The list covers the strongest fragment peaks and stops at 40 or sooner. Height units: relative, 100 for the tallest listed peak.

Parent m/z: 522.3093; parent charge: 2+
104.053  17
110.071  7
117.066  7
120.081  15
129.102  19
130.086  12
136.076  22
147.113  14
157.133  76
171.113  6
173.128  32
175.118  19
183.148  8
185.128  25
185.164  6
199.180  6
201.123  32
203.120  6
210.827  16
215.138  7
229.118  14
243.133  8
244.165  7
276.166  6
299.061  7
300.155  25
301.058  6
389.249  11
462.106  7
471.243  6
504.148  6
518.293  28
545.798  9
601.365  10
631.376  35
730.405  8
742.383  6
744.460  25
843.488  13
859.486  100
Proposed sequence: LADIIIETR
Match probability: 99%
Precursor error: +1.7 ppm | Matched intensity: 58% | Bond coverage: 6 of 8 | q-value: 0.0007 | Measured neutral mass: 1042.604 Da | Stretches of unproven order: L1-A2, I6-E7
What each peak is:
y1	175.118
y2	276.166
y4	518.293
y5	631.376
y6	744.460
y7	859.486
b2	185.128
b3	300.155
a2	157.133
internal DI-CO	201.123
internal IE-CO	215.138
internal DI	229.118
internal IE	243.133

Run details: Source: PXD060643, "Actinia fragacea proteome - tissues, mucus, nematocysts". The sample is from Actinia fragacea. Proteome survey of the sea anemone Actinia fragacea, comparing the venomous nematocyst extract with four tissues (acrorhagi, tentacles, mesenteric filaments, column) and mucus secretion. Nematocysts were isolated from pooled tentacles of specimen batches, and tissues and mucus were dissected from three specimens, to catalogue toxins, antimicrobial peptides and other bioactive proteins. Protease: trypsin. The instrument was Q Exactive HF.